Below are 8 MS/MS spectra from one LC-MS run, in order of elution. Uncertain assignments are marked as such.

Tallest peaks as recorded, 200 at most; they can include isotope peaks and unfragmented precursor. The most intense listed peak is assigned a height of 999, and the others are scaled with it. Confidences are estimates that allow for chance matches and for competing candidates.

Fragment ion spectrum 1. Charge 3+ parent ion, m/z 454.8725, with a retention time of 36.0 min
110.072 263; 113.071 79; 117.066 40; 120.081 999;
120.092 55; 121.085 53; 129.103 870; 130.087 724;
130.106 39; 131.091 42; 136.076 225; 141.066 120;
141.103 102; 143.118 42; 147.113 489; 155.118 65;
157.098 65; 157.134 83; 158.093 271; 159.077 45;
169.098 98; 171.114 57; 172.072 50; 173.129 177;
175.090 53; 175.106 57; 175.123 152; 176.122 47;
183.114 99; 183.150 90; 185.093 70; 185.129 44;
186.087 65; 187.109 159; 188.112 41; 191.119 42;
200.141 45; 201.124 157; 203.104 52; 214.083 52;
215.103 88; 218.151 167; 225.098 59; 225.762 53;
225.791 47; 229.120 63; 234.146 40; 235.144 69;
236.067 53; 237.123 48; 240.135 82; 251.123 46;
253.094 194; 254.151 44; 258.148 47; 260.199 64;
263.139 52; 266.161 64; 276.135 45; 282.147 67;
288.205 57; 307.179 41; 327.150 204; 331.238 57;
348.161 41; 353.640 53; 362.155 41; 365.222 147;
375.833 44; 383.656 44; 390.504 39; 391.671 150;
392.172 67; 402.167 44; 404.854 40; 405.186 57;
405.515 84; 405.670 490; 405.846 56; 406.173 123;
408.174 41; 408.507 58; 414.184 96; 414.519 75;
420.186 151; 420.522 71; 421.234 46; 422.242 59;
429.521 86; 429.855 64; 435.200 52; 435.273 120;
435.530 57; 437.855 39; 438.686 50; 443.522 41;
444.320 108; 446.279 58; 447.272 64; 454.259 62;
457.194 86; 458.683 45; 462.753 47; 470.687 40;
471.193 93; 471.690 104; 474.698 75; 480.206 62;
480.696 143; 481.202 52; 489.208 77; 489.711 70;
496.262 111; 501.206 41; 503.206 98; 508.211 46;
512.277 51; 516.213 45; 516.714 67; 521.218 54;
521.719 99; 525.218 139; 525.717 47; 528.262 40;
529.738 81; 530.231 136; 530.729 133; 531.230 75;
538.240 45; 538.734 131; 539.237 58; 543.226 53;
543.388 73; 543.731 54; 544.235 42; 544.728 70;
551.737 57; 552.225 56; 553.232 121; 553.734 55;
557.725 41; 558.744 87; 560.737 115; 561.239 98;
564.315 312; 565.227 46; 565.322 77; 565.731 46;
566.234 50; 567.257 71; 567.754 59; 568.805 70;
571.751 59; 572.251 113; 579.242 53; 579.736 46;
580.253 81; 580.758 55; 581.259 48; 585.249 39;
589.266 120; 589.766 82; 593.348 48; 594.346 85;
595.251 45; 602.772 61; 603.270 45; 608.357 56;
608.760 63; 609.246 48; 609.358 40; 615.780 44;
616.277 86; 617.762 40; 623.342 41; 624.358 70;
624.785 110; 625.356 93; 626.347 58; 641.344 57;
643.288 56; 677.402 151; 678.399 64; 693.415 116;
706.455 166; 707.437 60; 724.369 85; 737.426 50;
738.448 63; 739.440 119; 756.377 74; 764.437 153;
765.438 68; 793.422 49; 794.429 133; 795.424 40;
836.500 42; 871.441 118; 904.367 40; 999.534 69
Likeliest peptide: NATVTGVEMFQK with a calcium ion in place of two protons (+37.947 Da); the site is not settled - 90%
Neutral mass: 1361.596 Da
Peak assignments: y1 +K (147.113), y3 +FQ (422.242), y7²⁺ (438.686), y8²⁺ +T (489.208), y10²⁺ +TV (589.266), y11²⁺ +A (624.785), b2 +NA (186.087), y1-H2O (129.103), y1-NH3 (130.087), y2-NH3 (258.148), y8-H2O²⁺ (480.206), y8-NH3²⁺ (480.696), y9-H2O²⁺ (529.738), y9-NH3²⁺ (530.231), y11-H2O²⁺ (615.780), y11-NH3²⁺ (616.277), a2 (158.093), immonium F (120.081), immonium F isotope (121.085), y1-H2O isotope (130.106), y1-NH3 isotope (131.091), y8²⁺ isotope (489.711), y9-NH3²⁺ isotope (530.729), y9-NH3²⁺ 2nd isotope (531.230), y10²⁺ isotope (589.766)

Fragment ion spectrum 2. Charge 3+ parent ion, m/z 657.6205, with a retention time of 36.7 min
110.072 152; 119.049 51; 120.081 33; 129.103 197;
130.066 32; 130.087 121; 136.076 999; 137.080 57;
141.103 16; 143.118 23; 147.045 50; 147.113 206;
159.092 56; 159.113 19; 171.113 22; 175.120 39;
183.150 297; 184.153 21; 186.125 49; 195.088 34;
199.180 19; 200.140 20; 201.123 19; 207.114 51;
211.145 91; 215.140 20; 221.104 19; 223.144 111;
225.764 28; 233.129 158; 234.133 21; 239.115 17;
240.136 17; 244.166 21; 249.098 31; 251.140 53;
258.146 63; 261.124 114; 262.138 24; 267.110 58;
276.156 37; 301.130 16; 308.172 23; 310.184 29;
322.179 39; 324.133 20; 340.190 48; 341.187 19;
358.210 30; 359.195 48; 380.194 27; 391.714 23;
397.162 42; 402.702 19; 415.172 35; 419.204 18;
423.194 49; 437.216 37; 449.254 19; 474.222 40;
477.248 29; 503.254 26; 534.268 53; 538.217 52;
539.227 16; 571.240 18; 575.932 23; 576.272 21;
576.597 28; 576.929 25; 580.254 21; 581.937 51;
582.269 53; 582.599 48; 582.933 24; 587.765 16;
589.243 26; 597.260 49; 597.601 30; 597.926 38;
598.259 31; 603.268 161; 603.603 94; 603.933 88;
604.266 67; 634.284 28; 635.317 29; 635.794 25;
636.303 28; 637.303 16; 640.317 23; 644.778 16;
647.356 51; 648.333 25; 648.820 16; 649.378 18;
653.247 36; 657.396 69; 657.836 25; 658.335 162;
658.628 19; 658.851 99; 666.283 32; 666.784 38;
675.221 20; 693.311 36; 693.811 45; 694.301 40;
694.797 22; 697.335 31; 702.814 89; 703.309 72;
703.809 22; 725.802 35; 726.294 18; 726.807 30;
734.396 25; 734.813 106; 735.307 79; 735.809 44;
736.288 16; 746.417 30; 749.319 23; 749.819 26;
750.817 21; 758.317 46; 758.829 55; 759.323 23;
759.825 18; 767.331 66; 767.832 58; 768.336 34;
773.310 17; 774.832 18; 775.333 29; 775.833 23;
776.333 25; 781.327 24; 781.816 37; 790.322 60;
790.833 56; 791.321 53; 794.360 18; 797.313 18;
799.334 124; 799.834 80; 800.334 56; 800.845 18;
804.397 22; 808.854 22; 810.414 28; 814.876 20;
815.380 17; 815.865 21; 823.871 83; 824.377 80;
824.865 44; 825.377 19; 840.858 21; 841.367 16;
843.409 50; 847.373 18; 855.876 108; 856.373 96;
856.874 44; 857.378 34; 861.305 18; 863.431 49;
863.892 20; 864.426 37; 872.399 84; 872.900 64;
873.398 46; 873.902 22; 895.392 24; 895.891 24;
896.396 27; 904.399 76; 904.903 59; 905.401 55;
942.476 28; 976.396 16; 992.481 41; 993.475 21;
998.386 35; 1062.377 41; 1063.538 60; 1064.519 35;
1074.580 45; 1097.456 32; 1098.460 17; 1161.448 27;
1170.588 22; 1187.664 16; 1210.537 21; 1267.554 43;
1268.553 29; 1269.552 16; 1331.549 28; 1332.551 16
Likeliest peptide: YPIEHGIVSNWDDM[Oxidation]EK, carrying a sodium ion in place of a proton (+21.982 Da) at an undetermined site - 90%
Neutral mass: 1969.840 Da
Peak assignments: y1 +K (147.113), y2 +E (276.156), y3 +M[Oxidation] (423.194), y4 +D (538.217), y5 +D[Cation:Na] (675.221), y6 +W (861.305), y8 +SN (1062.377), y9 +V (1161.448), y11 +GI (1331.549), y11²⁺ (666.283), y12²⁺ +H (734.813), y13²⁺ +E (799.334), y14²⁺ +I (855.876), y15²⁺ +P (904.399), y15³⁺ (603.268), b2 +YP (261.124), b4 +IE (503.254), b5 +H (640.317), b6 +G (697.335), b7 +I (810.414), b11²⁺ (648.820), b13²⁺ +D[Cation:Na]D (774.832), y1-H2O (129.103), y1-NH3 (130.087), y2-H2O (258.146), y2-NH3²⁺ (130.066), y3-CH4SO (359.195), y4-CH4SO (474.222), y6-CH4SO (797.313), y8-CH4SO (998.386), y9-CH4SO (1097.456), y10-CH4SO (1210.537), y11-CH4SO (1267.554), y11-CH4SO²⁺ (634.284), y12-CH4SO²⁺ (702.814), y12-H2O²⁺ (725.802), y12-NH3²⁺ (726.294), y13-CH4SO²⁺ (767.331), y13-H2O²⁺ (790.322), y14-CH4SO²⁺ (823.871), y14-NH3²⁺ (847.373), y15-CH4SO²⁺ (872.399), y15-H2O²⁺ (895.392), a2 (233.129), int. GI-CO (143.118), int. GI (171.113), int. PI-CO (183.150), int. HG (195.088), int. PI (211.145), int. EH-CO (239.115), int. EH-H2O (249.098), int. EH (267.110), int. NW (301.130), int. HGI (308.172), int. PIE-H2O (322.179), int. EHG (324.133), int. PIE (340.190), int. IEH (380.194), int. IEHG (437.216), int. PIEH (477.248), int. PIEHG (534.268), int. PIEHGI (647.356), immonium H (110.072), immonium Y (136.076), immonium W (159.092), immonium Y isotope (137.080), int. PI-CO isotope (184.153), a2 isotope (234.133), y15³⁺ isotope (603.603), y15³⁺ 2nd isotope (603.933), y15³⁺ 3rd isotope (604.266), y11²⁺ isotope (666.784), y13-CH4SO²⁺ isotope (767.832), y13-CH4SO²⁺ 2nd isotope (768.336), b13²⁺ isotope (775.333), b13²⁺ 2nd isotope (775.833), b13²⁺ 3rd isotope (776.333), y13²⁺ isotope (799.834), y13²⁺ 2nd isotope (800.334), y14-CH4SO²⁺ isotope (824.377), y14²⁺ isotope (856.373), y14²⁺ 2nd isotope (856.874), y14²⁺ 3rd isotope (857.378), y15-CH4SO²⁺ isotope (872.900), y15-CH4SO²⁺ 2nd isotope (873.398), y15-CH4SO²⁺ 3rd isotope (873.902), y15-H2O²⁺ isotope (895.891), y15-H2O²⁺ 2nd isotope (896.396), y15²⁺ isotope (904.903), y15²⁺ 2nd isotope (905.401), y9-CH4SO isotope (1098.460), y11-CH4SO isotope (1268.553), y11-CH4SO 2nd isotope (1269.552), y11 isotope (1332.551)

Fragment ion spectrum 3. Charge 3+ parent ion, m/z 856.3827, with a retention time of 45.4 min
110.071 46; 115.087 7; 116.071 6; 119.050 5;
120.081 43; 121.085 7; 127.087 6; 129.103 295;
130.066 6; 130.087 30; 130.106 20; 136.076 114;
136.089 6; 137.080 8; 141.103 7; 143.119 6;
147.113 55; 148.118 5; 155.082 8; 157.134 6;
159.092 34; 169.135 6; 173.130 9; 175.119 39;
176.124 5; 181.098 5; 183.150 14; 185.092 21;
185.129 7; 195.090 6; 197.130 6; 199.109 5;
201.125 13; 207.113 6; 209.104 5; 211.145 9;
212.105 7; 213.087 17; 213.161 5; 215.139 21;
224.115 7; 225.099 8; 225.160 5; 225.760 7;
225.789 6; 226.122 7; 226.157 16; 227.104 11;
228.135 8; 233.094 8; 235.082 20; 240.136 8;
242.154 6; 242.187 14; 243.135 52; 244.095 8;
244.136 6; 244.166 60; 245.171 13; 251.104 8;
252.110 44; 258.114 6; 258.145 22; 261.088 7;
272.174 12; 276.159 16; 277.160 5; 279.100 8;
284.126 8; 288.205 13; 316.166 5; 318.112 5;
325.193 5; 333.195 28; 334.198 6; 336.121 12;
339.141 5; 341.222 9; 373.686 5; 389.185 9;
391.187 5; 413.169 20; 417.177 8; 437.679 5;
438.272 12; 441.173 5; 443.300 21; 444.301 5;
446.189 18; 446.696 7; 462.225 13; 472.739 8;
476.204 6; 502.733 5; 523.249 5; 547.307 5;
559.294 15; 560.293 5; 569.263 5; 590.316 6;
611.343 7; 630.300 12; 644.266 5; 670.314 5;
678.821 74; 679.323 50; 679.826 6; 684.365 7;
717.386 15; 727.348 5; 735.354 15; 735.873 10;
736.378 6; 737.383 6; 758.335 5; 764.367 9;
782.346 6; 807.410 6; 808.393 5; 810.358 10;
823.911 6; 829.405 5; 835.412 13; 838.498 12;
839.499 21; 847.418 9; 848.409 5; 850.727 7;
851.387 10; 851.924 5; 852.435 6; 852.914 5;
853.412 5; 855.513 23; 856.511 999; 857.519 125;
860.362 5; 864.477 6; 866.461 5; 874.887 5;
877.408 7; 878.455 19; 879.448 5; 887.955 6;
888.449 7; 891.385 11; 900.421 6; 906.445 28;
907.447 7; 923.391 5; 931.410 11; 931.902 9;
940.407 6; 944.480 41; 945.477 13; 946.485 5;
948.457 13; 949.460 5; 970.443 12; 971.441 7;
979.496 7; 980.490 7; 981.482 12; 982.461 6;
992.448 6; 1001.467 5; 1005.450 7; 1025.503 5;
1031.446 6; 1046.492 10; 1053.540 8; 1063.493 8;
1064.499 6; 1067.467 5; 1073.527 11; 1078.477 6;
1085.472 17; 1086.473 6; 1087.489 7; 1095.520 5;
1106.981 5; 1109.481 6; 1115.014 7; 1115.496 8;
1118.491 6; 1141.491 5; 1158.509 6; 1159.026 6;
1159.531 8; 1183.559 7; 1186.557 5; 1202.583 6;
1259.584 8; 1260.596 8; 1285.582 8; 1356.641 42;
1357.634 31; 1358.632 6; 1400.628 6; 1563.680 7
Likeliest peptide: NHSHATQDLYDSIDAGNFPEWK + a sodium ion in place of a proton (+21.982 Da) (site open) - 90%
Neutral mass: 2566.126 Da
Peak assignments: y1 +K (147.113), y2 +W (333.195), y4 +PE (559.294), y7 +GNF (877.408), y8 +A (948.457), y9 +D[Cation:Na] (1085.472), y11 +SI (1285.582), y12 +D (1400.628), y13 +Y (1563.680), y13²⁺ (782.346), y18²⁺ (1046.492), y19²⁺ +H (1115.014), y20²⁺ +S (1158.509), b2 +NH (252.110), b3 +S (339.141), b4 +H (476.204), b8 (891.385), b8²⁺ (446.189), b9²⁺ +L (502.733), b14²⁺ (810.358), b17²⁺ +AGN (931.410), y1-H2O (129.103), y1-NH3 (130.087), y2-NH3 (316.166), y9-H2O (1067.467), b2-NH3 (235.082), b7-H2O (758.335), b8-NH3²⁺ (437.679), b20-NH3²⁺ (1109.481), a2 (224.115), immonium H (110.071), immonium F (120.081), immonium Y (136.076), immonium W (159.092), immonium F isotope (121.085), y1-H2O isotope (130.106), immonium Y isotope (137.080), y1 isotope (148.118), y2 isotope (334.198), y4 isotope (560.293), y8 isotope (949.460), y9 isotope (1086.473)

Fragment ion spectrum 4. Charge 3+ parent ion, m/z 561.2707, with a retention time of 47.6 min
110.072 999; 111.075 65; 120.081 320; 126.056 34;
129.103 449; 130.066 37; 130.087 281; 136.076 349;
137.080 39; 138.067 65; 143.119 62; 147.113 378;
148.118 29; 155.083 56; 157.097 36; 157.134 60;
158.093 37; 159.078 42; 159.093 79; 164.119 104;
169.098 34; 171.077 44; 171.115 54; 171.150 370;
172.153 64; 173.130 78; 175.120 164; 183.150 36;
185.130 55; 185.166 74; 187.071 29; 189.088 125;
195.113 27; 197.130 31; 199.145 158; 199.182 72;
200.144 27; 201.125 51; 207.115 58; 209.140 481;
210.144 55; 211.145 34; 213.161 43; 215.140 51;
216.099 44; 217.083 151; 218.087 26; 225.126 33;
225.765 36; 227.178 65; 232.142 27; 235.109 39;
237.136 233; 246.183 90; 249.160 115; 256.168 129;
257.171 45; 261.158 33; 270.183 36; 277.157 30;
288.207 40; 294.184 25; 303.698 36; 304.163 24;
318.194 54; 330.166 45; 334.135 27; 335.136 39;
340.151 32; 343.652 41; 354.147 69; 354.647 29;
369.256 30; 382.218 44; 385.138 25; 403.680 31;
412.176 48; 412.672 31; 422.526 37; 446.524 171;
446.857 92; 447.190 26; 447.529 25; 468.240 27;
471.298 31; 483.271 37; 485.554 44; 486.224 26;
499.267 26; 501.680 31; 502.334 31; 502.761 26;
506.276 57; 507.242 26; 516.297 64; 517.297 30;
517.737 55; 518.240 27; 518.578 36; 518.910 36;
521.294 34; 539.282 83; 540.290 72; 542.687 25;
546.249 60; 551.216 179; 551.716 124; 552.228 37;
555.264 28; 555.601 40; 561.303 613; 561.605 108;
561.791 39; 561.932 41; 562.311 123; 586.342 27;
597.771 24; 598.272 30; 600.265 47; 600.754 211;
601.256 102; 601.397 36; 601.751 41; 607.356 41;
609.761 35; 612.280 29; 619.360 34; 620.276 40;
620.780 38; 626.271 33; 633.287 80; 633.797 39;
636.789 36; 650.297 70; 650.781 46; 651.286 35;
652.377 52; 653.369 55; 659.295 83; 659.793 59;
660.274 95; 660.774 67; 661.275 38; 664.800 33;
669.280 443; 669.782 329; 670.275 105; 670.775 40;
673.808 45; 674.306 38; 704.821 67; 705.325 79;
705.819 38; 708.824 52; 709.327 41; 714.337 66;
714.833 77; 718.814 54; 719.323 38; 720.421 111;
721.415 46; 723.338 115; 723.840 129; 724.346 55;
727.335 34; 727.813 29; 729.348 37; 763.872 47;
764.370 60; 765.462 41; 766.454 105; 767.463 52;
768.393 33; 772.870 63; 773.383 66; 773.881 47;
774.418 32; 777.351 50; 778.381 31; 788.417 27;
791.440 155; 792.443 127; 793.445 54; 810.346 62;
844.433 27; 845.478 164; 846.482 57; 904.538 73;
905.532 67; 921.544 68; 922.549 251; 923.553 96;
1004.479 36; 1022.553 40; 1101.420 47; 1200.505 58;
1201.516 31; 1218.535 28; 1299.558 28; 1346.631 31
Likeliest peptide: HVVFGEVVEGMDVVK with a potassium ion in place of a proton (+37.956 Da); the site is not settled - 90%
Neutral mass: 1680.790 Da
Peak assignments: y1 +K (147.113), y2 +V (246.183), y3²⁺ +V (173.130), y11²⁺ (600.265), y12²⁺ +F (673.808), y13²⁺ +V (723.338), y14²⁺ +V (772.870), b2 +HV (237.136), b4 +VF (483.271), b6²⁺ +GE[Cation:K] (354.147), b7²⁺ +V (403.680), b9²⁺ +VE (517.737), b10²⁺ +G (546.249), b12²⁺ +MD (669.280), b13²⁺ +V (718.814), y1-H2O (129.103), y1-NH3 (130.087), y12-H2O²⁺ (664.800), y13-H2O²⁺ (714.337), y13-NH3²⁺ (714.833), y14-H2O²⁺ (763.872), y14-NH3²⁺ (764.370), b3-H2O (318.194), b12-H2O²⁺ (660.274), a2 (209.140), precursor-H2O³⁺ (555.264), precursor-NH3³⁺ (555.601), int. VFG (304.163), immonium H (110.072), immonium F (120.081), immonium H isotope (111.075), y1 isotope (148.118), a2 isotope (210.144), b6²⁺ isotope (354.647), b9²⁺ isotope (518.240), b12-H2O²⁺ isotope (660.774), b12-H2O²⁺ 2nd isotope (661.275), b12²⁺ isotope (669.782), y12²⁺ isotope (674.306), y13²⁺ isotope (723.840), y13²⁺ 2nd isotope (724.346)

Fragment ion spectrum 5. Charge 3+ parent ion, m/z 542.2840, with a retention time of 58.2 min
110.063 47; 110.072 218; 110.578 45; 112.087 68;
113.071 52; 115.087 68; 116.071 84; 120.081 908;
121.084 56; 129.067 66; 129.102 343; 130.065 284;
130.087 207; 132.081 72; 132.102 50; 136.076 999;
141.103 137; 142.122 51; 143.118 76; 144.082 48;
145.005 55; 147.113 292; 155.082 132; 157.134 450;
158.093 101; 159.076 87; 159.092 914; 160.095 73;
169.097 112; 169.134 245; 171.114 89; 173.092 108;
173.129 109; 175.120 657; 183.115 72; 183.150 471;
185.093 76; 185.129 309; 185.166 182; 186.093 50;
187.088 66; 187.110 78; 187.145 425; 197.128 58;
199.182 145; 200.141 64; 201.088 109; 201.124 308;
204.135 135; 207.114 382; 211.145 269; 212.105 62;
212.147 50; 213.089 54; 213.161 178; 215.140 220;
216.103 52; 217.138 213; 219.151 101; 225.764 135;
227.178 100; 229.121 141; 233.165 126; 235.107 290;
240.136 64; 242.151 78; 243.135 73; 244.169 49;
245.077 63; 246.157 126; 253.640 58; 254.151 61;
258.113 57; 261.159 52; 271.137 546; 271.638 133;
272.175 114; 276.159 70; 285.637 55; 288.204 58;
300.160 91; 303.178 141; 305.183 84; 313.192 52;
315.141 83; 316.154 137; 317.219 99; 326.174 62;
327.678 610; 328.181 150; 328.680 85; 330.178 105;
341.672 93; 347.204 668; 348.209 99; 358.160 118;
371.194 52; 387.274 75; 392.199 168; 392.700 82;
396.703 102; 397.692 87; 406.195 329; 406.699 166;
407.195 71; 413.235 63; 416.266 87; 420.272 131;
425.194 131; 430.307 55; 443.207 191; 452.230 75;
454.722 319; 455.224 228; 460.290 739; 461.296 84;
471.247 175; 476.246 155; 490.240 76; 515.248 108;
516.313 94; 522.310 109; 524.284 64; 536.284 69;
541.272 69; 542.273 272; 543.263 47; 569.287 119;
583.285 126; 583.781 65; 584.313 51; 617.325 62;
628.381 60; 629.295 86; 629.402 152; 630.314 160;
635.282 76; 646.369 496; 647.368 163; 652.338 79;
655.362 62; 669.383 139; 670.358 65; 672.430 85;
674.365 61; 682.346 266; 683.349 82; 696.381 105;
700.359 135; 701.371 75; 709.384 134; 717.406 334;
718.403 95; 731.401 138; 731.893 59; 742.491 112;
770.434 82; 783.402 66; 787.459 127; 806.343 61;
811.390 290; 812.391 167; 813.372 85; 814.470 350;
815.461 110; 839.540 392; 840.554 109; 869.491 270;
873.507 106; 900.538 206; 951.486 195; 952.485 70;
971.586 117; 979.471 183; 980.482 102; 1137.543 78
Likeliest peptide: YALQALEPAWITAR + a sodium ion in place of a proton (+21.982 Da) (site open) - 90%
Neutral mass: 1623.830 Da
Peak assignments: y1 +R (175.120), y2 +A (246.157), y3 +T (347.204), y4 +I (460.290), y5 +W (646.369), y6 +A (717.406), y7 +P (814.470), y13²⁺ (731.401), b2 +YA (235.107), b4 +LQ (476.246), b7 +ALE[Cation:Na] (811.390), b9 +PA (979.471), y1-NH3 (158.093), b3-H2O (330.178), a2 (207.114), a7 (783.402), precursor-H2O³⁺ (536.284), immonium R-NH3 (112.087), immonium Y (136.076), immonium W (159.092), immonium W isotope (160.095), y3 isotope (348.209), y4 isotope (461.296), y5 isotope (647.368), y6 isotope (718.403), b7 isotope (812.391), b9 isotope (980.482)

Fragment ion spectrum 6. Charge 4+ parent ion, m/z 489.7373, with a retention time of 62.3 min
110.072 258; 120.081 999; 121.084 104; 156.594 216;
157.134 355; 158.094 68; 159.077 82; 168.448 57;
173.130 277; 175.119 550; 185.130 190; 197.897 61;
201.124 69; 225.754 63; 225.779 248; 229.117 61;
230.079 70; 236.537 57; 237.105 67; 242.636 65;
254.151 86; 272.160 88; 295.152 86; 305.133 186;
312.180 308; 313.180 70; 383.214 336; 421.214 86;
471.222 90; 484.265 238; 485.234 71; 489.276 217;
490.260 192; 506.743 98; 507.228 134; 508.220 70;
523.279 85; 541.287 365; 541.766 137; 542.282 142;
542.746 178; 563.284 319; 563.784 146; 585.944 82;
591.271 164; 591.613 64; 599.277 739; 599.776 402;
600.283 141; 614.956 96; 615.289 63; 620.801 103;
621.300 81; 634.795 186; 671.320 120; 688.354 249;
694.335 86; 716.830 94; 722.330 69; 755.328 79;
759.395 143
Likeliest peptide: LASLADLFVNDAFGTAHR plus a calcium ion in place of two protons (+37.947 Da), site not determined - 90%
Neutral mass: 1954.920 Da
Peak assignments: y1 +R (175.119), y2 +H (312.180), y2²⁺ (156.594), y3 +A (383.214), y4 +T (484.265), y4²⁺ (242.636), y5 +G (541.287), y6 +F (688.354), y7 +A (759.395), y16³⁺ (591.271), y17³⁺ +A (614.956), b2 +LA (185.130), b3 +S (272.160), y1-NH3 (158.094), y2-NH3 (295.152), y5-H2O (523.279), y6-NH3 (671.320), b3-H2O (254.151), a2 (157.134), precursor-H2O⁴⁺ (485.234), int. AS (159.077), int. SL-CO (173.130), int. SL (201.124), int. ND (230.079), immonium H (110.072), immonium F (120.081), immonium F isotope (121.084), y2 isotope (313.180), y17³⁺ isotope (615.289)

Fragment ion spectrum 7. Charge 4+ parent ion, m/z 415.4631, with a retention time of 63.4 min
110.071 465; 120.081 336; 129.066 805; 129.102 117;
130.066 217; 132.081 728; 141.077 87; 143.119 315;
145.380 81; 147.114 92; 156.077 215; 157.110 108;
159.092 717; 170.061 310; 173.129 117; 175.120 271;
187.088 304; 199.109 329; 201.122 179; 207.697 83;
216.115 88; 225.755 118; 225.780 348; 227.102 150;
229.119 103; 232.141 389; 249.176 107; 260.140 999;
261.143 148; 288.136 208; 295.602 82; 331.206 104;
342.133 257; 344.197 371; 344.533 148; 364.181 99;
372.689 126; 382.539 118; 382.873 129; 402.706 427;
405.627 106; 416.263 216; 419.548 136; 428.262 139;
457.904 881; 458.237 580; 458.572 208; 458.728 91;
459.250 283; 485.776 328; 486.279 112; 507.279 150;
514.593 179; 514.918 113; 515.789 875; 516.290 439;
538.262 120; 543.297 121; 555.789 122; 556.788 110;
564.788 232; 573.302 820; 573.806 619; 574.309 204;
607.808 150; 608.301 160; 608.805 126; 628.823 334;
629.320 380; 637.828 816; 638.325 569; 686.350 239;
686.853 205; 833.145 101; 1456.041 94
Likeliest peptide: unassigned
Neutral mass: 1657.823 Da

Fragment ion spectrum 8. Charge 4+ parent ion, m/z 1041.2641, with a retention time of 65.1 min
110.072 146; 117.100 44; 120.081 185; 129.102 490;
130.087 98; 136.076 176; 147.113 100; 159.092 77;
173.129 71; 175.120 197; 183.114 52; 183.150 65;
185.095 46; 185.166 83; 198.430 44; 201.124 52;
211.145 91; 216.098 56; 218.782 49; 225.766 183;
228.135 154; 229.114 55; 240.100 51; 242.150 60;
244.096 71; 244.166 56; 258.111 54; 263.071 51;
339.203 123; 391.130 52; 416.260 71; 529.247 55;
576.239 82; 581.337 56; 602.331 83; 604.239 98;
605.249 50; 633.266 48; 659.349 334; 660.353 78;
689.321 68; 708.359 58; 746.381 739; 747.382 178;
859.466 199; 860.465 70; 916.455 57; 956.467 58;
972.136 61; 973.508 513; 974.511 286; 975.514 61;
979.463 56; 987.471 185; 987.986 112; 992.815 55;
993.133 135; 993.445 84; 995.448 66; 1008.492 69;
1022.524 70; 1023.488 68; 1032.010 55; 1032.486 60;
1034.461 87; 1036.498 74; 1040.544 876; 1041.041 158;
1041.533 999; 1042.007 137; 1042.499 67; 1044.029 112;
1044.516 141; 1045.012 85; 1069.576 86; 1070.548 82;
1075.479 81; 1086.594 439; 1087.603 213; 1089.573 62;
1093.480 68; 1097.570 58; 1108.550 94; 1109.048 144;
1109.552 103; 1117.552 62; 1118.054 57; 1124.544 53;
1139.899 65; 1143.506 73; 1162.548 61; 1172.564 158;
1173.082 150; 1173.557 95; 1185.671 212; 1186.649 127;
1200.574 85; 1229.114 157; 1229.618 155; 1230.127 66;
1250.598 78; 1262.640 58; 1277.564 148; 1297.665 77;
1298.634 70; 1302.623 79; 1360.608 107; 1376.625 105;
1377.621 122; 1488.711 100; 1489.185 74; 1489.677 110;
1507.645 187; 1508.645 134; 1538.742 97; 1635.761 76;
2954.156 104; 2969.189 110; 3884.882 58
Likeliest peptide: DSYTHPQFVSDVMKPLQIEQLM[Oxidation]DQEVINLSGGELQR with an M+1 precursor - 95%
Formula: C180H286N48O61S2 | Monoisotopic mass: 4160.0194 Da | Cleavages seen: 21 of 35 | Neutral mass: 4161.027 Da (M+1 peak)
Peak assignments: y1 +R (175.120), y3 +LQ (416.260), y5 +GE (602.331), y6 +G (659.349), y7 +S (746.381), y8 +L (859.466), y9 +N (973.508), y10 +I (1086.594), y11 +V (1185.671), b5 (604.239), b9 (1075.479), b11 +SD (1277.564), b12 +V (1376.625), b13 +M (1507.645), b14 +K (1635.761), b17²⁺ +PLQ (987.471), b18²⁺ +I (1044.029), b19²⁺ +E (1108.550), b20²⁺ +Q (1172.564), b21²⁺ +L (1229.114), b22²⁺ +M[Oxidation] (1302.623), b25²⁺ +DQE (1488.711), b25³⁺ (992.815), y9-NH3 (956.467), y10-NH3 (1069.576), y12-NH3 (1297.665), b9-H2O²⁺ (529.247), precursor-H2O⁴⁺ (1036.498), int. LS-CO (173.129), int. LS-H2O (183.114), int. PL-CO (183.150), int. LS (201.124), int. PL (211.145), int. IN (228.135), int. EQ-H2O (240.100), int. LQ (242.150), int. EQ (258.111), int. M[Oxidation]D (263.071), int. PLQ (339.203), int. M[Oxidation]DQ (391.130), immonium H (110.072), immonium F (120.081), immonium Y (136.076), y6 isotope (660.353), y7 isotope (747.382), y8 isotope (860.465), y9 isotope (974.511), y9 2nd isotope (975.514), y10 isotope (1087.603), b19²⁺ isotope (1109.048), b19²⁺ 2nd isotope (1109.552), b21²⁺ isotope (1229.618), b21²⁺ 2nd isotope (1230.127), b12 isotope (1377.621), b13 isotope (1508.645)

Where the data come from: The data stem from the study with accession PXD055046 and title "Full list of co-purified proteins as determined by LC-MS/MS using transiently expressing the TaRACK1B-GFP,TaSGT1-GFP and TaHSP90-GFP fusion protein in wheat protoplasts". Taxon: Triticum aestivum. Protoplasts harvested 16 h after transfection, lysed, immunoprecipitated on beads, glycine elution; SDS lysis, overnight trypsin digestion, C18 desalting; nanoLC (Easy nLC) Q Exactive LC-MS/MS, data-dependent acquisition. Recorded for this sample: material: protoplasts; genotype: transient expression of TaSGT1-GFP; treatment: bait TaSGT1-GFP; time: 16 h after transfection; extract: immunoprecipitation eluate. The proteins were cleaved with trypsin. Fragment ions were generated by HCD.